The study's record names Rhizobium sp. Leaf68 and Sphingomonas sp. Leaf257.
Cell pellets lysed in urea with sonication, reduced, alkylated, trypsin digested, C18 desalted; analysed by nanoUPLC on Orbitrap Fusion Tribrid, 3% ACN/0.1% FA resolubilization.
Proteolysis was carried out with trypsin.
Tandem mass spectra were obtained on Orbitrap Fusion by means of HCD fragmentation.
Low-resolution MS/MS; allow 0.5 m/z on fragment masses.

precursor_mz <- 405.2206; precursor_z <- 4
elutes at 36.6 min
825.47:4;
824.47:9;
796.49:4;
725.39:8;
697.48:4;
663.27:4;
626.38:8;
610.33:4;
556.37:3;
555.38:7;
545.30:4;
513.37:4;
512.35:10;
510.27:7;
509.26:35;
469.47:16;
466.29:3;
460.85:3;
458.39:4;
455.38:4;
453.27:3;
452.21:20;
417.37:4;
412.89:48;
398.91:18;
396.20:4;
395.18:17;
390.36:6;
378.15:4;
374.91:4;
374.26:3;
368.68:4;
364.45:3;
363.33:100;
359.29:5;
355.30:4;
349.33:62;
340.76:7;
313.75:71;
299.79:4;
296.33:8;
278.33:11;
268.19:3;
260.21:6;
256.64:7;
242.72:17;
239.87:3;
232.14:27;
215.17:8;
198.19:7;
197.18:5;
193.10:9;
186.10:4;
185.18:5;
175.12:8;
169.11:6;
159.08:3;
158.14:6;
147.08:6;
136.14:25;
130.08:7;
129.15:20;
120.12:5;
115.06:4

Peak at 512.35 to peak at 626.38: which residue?
Gap of 114.03 observed, consistent with residue mass 114.04 for asparagine (N).

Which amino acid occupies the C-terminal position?
R = arginine.

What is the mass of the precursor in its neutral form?
Computed: 1616.853 Da. Method: (m/z − 1.00728) × 4.

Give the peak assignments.
b6^2: 363.33
b5^2: 313.75
b7^2: 412.89
y5: 509.26
y2: 232.14
imm. Y: 136.14
y4: 452.21
y3: 395.18
b8^2: 469.47
b4: 512.35
b7: 824.47
y1: 175.12
b5: 626.38
b6: 725.39
b10^2: 555.38
y5 M+1: 510.27
y1-NH3: 158.14
y3-NH3: 378.15
y6: 610.33
b7 M+1: 825.47
y3 M+1: 396.20
b4 M+1: 513.37
y4 M+1: 453.27

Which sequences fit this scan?
FRAHNVVLATGGYGR - high

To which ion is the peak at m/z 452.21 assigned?
m/z 452.21 is y4: the last 4 residues (GYGR), charge 1+.

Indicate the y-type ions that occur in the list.
y1, y2, y3, y4, y5 and y6.

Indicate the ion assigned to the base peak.
The signal at m/z 363.33 corresponds to b6^2, namely the first 6 residues (FRAHNV), charge 2+.